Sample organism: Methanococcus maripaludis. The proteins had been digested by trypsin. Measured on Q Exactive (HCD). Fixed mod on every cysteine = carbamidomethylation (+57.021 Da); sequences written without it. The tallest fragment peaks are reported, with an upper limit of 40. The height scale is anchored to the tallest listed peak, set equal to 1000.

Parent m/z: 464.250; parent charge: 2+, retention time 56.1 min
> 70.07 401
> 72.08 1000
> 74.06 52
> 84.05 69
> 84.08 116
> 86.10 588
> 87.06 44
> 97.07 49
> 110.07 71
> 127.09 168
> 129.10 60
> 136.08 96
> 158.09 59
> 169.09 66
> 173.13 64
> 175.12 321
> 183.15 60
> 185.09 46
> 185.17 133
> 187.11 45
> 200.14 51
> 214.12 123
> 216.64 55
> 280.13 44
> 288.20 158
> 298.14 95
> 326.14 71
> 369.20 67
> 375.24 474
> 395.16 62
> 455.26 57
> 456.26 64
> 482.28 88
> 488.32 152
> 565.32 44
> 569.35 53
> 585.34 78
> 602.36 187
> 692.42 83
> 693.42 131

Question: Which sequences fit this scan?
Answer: (pyro)-QDVNISIR
Confidence in the match: high

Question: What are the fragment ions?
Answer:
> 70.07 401 unassigned
> 72.08 1000 immonium V
> 74.06 52 unassigned
> 84.05 69 a1
> 84.08 116 unassigned
> 86.10 588 immonium L/I
> 87.06 44 immonium N
> 97.07 49 unassigned
> 110.07 71 unassigned
> 127.09 168 unassigned
> 129.10 60 unassigned
> 136.08 96 unassigned
> 158.09 59 y1-17
> 169.09 66 unassigned
> 173.13 64 unassigned
> 175.12 321 y1
> 183.15 60 unassigned
> 185.09 46 unassigned
> 185.17 133 unassigned
> 187.11 45 unassigned
> 200.14 51 unassigned
> 214.12 123 int. VN
> 216.64 55 unassigned
> 280.13 44 unassigned
> 288.20 158 y2
> 298.14 95 a3
> 326.14 71 b3
> 369.20 67 unassigned
> 375.24 474 y3
> 395.16 62 unassigned
> 455.26 57 unassigned
> 456.26 64 unassigned
> 482.28 88 unassigned
> 488.32 152 y4
> 565.32 44 unassigned
> 569.35 53 unassigned
> 585.34 78 y5-17
> 602.36 187 y5
> 692.42 83 unassigned
> 693.42 131 unassigned

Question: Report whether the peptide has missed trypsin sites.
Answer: No.

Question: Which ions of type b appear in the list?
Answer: b3.